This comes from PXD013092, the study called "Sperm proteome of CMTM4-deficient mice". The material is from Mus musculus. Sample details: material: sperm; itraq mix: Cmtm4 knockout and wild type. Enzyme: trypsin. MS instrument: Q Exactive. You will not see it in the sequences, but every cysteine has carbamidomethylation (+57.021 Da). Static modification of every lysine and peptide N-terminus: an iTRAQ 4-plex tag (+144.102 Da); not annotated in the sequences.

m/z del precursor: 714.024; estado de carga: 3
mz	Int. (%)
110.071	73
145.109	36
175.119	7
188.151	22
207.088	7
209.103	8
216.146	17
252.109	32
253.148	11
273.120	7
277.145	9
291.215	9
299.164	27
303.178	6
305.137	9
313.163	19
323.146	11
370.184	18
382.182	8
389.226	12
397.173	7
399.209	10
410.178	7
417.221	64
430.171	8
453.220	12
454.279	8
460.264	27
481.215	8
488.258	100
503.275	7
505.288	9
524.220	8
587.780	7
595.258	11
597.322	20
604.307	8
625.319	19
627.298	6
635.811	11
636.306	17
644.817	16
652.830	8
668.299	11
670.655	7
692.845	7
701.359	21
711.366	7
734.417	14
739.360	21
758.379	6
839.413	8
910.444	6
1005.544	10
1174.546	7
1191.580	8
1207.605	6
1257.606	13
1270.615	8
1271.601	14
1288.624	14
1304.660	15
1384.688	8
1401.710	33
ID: ASNAHNPPSDRDKESNI (almost certain, 99%)
Elemental formula: C82[13C]6H142N28[15N]2O32
Monoisotopic mass: 2139.0548 Da
Explained intensity: 71%
Cleavages seen: 10 of 16
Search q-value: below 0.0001
From protein: Monocarboxylate transporter 2 (Slc16a7, O70451)
Protein positions: 468-484
Taxon: Mus musculus
Observed mass: 2139.050 Da
Residues whose order the peaks leave open: S9-D10, R11-D12, K13-I17
Fragment ions: 488.258 b(4), 110.071 imm(H), 417.221 b(3), 145.109 tag ion, 1401.710 y(11), 252.109 int HN, 460.264 a(4), 188.151 a(1), 701.359 y(11)²⁺, 739.360 b(6), 597.322 a(5), 313.163 b(5)²⁺, 625.319 b(5), 370.184 b(6)²⁺, 216.146 b(1), 1304.660 y(10), 734.417 y(5), 389.226 a(3), 668.299 int PPSDRD, 323.146 int NAH, 1005.544 y(7), 399.209 b(3)-H2O, 1384.688 y(11)-NH3, 604.307 y(9)²⁺, 209.103 int AH, 652.830 y(10)²⁺, 397.173 int PPSD, 692.845 y(11)-NH3²⁺, 711.366 a(6), 273.120 int SNA, 503.275 y(7)²⁺, 410.178 int SNAH, 303.178 b(2), 1207.605 y(9), 910.444 y(15)-H2O²⁺, 758.379 y(12)²⁺